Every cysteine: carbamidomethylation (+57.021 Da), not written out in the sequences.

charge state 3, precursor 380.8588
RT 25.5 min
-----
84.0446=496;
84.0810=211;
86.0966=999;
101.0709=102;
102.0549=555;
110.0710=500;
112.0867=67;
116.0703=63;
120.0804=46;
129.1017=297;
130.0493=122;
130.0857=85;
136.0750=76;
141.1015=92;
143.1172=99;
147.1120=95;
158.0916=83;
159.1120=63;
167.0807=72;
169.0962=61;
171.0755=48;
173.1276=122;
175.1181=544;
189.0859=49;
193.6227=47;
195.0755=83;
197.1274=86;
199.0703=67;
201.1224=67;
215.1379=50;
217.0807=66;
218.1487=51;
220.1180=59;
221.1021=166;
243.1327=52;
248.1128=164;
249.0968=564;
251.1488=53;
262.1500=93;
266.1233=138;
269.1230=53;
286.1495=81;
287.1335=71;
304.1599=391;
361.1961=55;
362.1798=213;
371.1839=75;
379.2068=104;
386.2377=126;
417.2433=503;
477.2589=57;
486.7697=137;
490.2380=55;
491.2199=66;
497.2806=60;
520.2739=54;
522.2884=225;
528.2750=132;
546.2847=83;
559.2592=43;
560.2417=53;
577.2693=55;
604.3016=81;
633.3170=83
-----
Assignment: QHLESELER, near certain, 99%
Calculated monoisotopic mass: 1139.5571 Da; Bonds covered: 7 of 8; Precursor neutral mass: 1139.555 Da; Order taken from the database: Q1-H2
What each peak is:
-----
84.0446=496 (immonium E-H2O);
84.0810=211 (?);
86.0966=999 (immonium L/I);
101.0709=102 (a1);
102.0549=555 (immonium E);
110.0710=500 (immonium H);
112.0867=67 (immonium R-NH3);
116.0703=63 (?);
120.0804=46 (?);
129.1017=297 (?);
130.0493=122 (?);
130.0857=85 (?);
136.0750=76 (?);
141.1015=92 (?);
143.1172=99 (?);
147.1120=95 (?);
158.0916=83 (y1-NH3);
159.1120=63 (?);
167.0807=72 (?);
169.0962=61 (?);
171.0755=48 (?);
173.1276=122 (?);
175.1181=544 (y1);
189.0859=49 (int. ES-CO);
193.6227=47 (?);
195.0755=83 (?);
197.1274=86 (?);
199.0703=67 (int. ES-H2O);
201.1224=67 (?);
215.1379=50 (int. LE-CO);
217.0807=66 (int. ES);
218.1487=51 (?);
220.1180=59 (?);
221.1021=166 (?);
243.1327=52 (int. LE);
248.1128=164 (b2-H2O);
249.0968=564 (b2-NH3);
251.1488=53 (int. HL);
262.1500=93 (?);
266.1233=138 (b2);
269.1230=53 (?);
286.1495=81 (y2-H2O);
287.1335=71 (y2-NH3);
304.1599=391 (y2);
361.1961=55 (b3-H2O);
362.1798=213 (b3-NH3);
371.1839=75 (?);
379.2068=104 (b3);
386.2377=126 (?);
417.2433=503 (y3);
477.2589=57 (?);
486.7697=137 (?);
490.2380=55 (b4-H2O);
491.2199=66 (b4-NH3);
497.2806=60 (?);
520.2739=54 (?);
522.2884=225 (?);
528.2750=132 (y4-H2O);
546.2847=83 (y4);
559.2592=43 (?);
560.2417=53 (?);
577.2693=55 (b5-H2O);
604.3016=81 (?);
633.3170=83 (y5)
-----

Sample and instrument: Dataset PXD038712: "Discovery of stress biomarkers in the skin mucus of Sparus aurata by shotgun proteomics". Sample from Sparus aurata. Digestion: trypsin. Instrument = Q Exactive.